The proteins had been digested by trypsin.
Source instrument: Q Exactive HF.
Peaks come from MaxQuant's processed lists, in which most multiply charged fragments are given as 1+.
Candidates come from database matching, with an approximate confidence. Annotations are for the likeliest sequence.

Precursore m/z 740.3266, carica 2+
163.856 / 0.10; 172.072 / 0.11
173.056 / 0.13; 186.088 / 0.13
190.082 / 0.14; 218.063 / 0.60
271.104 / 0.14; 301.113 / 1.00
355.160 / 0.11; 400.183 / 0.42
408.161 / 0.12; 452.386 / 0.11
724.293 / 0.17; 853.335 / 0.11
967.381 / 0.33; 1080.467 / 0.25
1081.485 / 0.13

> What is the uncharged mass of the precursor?
1478.639 Da, calculated as (m/z − 1.00728) × 2.

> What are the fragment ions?
b2+ at 173.056; int(GQ) at 186.088; y2+ at 271.104; b3+ at 301.113; b4+ at 400.183; y3+ at 408.161; y6+ at 724.293; y7+ at 853.335; y8+ at 967.381; y9+ at 1080.467

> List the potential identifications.
DGQVINETSQHHD (very strong)

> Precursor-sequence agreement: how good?
Compared with the calculated m/z (740.3266), the error amounts to 0.0 ppm.

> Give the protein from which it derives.
Vimentin (VIM, P08670), residues 451 to 463.